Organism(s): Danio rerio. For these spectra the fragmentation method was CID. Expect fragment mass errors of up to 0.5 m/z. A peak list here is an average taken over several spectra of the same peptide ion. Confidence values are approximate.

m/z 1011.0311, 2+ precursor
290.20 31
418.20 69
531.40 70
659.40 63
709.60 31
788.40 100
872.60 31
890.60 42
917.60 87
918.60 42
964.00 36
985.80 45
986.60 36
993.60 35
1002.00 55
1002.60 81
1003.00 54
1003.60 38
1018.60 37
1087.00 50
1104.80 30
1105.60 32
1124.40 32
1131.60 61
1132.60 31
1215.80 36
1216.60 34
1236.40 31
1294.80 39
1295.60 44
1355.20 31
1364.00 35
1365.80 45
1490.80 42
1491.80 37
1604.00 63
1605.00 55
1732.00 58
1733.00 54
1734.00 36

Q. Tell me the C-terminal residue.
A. Residue: arginine (R).

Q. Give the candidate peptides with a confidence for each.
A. TVVSGLVAYITEEQLQDR - confident

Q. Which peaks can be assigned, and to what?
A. y2 = 290.20; y3 = 418.20; y4 = 531.40; y5 = 659.40; y6 = 788.40; y7 = 917.60; y8 = 1018.60; y9 = 1131.60; y10 = 1294.80; y11 = 1365.80; b9 = 890.60; b11 = 1104.80; b14 = 1490.80; b15 = 1604.00; b16 = 1732.00; b8-H2O = 709.60; b9-H2O = 872.60; parent-H2O^2 = 1002.00; y7 isotope = 918.60; y9 isotope = 1132.60; b14 isotope = 1491.80; b15 isotope = 1605.00; b16 isotope = 1733.00

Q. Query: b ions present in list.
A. b9, b11, b14, b15 and b16.

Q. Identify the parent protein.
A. Tyrosine--tRNA ligase, cytoplasmic (yars1, Q6TGS6), residues 402 to 419.